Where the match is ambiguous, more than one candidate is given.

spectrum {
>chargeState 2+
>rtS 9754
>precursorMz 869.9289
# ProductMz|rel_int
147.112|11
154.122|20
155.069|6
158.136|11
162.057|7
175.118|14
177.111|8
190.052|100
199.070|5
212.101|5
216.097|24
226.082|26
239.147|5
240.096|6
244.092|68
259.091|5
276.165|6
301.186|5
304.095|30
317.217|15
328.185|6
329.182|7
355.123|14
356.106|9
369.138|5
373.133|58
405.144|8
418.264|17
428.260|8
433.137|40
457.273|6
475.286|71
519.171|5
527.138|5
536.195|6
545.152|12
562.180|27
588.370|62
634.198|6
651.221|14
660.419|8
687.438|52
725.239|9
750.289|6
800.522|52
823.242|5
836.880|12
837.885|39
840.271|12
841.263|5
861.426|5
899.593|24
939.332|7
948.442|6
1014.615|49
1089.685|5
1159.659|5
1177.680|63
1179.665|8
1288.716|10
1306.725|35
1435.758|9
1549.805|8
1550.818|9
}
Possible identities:
* [Acetyl]-M[Oxidation]NEEYDVIVLGTGLK [confident]
Mods: acetylation on the N-terminus and oxidation on M1; Chemical formula: C76H123N17O27S; Calculated mass: 1737.8495 Da; Error: -3.6 ppm; Explained intensity: 81%; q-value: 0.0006; Neutral mass: 1737.843 Da; Order not fixed by the main ion series: G13-L14
Peaks accounted for: 147.112 = y1, 162.057 = a1, 190.052 = b1, 216.097 = internal GTG, 226.082 = internal NE-H2O, 240.096 = b2-CH4SO, 244.092 = internal NE, 259.091 = internal EE, 304.095 = b2, 317.217 = y3, 328.185 = internal DVI, 329.182 = internal LGTG, 355.123 = internal NEE-H2O, 369.138 = b3-CH4SO, 373.133 = internal NEE, 405.144 = a3, 418.264 = y4, 433.137 = b3, 457.273 = y5-H2O, 475.286 = y5, 536.195 = internal NEEY, 545.152 = b4-NH3, 562.180 = b4, 588.370 = y6, 687.438 = y7, 725.239 = b5, 800.522 = y8, 823.242 = b6-NH3, 840.271 = b6, 899.593 = y9, 939.332 = b7, 1014.615 = y10, 1159.659 = y11-H2O, 1177.680 = y11, 1288.716 = y12-H2O, 1306.725 = y12, 1435.758 = y13, 1549.805 = y14, 1550.818 = y14 M+1

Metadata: The sample was sourced from Chlamydomonas reinhardtii. Sample details: material: cells; extract: N-terminal peptides enriched by strong cation exchange; mix: wild type (light label) and metacaspase mutant (heavy label). Enzymatic digestion was performed using trypsin. MS instrument: Q Exactive HF | fragmentation: HCD.